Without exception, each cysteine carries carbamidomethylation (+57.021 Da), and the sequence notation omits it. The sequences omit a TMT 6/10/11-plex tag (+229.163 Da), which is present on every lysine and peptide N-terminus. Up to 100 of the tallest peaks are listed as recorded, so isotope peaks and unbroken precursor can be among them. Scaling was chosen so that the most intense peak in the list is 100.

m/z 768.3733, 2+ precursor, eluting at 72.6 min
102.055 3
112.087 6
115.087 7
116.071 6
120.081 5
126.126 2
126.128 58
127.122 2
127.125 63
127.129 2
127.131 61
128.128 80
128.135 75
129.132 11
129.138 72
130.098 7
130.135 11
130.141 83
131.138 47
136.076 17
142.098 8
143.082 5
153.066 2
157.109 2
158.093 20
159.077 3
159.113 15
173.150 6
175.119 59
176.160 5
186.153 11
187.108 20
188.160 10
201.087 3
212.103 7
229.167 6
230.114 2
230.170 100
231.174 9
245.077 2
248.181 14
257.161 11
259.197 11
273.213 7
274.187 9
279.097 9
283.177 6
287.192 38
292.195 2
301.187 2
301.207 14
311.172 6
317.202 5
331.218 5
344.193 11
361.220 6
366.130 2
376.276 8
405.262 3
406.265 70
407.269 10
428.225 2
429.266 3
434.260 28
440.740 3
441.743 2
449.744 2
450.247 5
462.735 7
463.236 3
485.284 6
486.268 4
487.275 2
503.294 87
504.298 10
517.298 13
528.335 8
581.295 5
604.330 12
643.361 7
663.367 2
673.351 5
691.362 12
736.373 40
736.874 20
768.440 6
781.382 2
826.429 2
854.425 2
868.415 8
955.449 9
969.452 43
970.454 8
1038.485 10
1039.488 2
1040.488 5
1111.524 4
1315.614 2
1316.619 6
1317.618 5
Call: GFM(+15.99)SSYDAASVR [confident, 99%]
Modified residues: oxidation on M3 | Backbone bonds with an ion: 9 of 11 | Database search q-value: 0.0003 | Neutral mass: 1534.732 Da | Stretches of unproven order: Y6-D7
What each peak is: 175.119: y1; 274.187: y2; 361.220: y3; 503.294: y5; 781.382: y7; 868.415: y8; 955.449: y9; 287.192: b1; 434.260: b2; 581.295: b3; 157.109: y1-H2O; 158.093: y1-NH3; 257.161: y2-NH3; 344.193: y3-NH3; 485.284: y5-H2O; 486.268: y5-NH3; 1038.485: y10-CH4SO; 517.298: b3-CH4SO; 604.330: b4-CH4SO; 691.362: b5-CH4SO; 854.425: b6-CH4SO; 969.452: b7-CH4SO; 1040.488: b8-CH4SO; 1111.524: b9-CH4SO; 259.197: a1; 406.265: a2; 736.373: p-CH4SO 2+; 115.087: int AA-CO; 143.082: int AA; 159.077: int AS; 159.113: int SV-CO; 187.108: int SV; 212.103: int AAS-H2O; 230.114: int AAS; 279.097: int YD; 366.130: int SYD; 112.087: imm. R-NH3; 120.081: imm. F; 136.076: imm. Y; 230.170: whole tag; 126.126: reporter ion; 126.128: reporter ion; 127.122: reporter ion; 127.125: reporter ion; 127.129: reporter ion; 127.131: reporter ion; 128.128: reporter ion; 128.135: reporter ion; 129.132: reporter ion; 129.138: reporter ion; 130.135: reporter ion; 130.141: reporter ion; 131.138: reporter ion; 231.174: whole tag 13C; 407.269: a2 13C; 487.275: y5-NH3 13C; 504.298: y5 13C; 736.874: p-CH4SO 2+ 13C; 970.454: b7-CH4SO 13C; 1039.488: y10-CH4SO 13C

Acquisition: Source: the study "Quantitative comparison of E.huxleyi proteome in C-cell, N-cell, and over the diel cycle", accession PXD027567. Organism: Emiliania huxleyi. Peptides were produced with trypsin as the protease. Recorded with HCD fragmentation (instrument: Q Exactive HF).